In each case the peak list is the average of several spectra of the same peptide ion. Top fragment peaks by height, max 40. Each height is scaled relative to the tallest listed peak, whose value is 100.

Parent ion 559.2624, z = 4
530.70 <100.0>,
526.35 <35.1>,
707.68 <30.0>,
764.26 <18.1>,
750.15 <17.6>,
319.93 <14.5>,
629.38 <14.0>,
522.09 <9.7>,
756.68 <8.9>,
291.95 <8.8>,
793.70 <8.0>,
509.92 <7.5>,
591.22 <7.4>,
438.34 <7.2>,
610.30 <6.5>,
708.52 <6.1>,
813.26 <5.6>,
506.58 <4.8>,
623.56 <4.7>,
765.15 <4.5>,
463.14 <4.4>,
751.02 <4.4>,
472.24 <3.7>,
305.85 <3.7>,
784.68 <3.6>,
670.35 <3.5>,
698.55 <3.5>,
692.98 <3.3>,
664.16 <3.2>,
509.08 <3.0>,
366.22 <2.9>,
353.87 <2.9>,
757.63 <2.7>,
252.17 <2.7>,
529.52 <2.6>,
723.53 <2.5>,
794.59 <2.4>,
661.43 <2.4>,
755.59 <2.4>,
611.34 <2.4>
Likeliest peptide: NHNPFLSDKNFS[Phospho]DSIYKK
Certainty: uncertain
Alternatives: NHNPFLSDKNFSDS[Phospho]IYKK, outside chance; NHNPFLS[Phospho]DKNFSDSIYKK, outside chance
Protein: Eukaryotic translation initiation factor 2-alpha kinase PK4 (PK4, C6KTB8)
Protein positions: 2334-2351
Identified fragments for the first candidate:
252.17	b2
319.93	y5^2+
366.22	b3
438.34	y3
610.30	b5
611.34	b5 M+1
629.38	y16-H3PO4^3+
707.68	y17^3+ or y12-H3PO4^2+
723.53	b6
750.15	b13-H3PO4^2+
756.68	y12^2+
764.26	y13-H3PO4^2+
793.70	b14-H3PO4^2+

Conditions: This one is from Plasmodium falciparum. Fragmentation type: CID. MS2 resolution: low (0.5 m/z tolerance).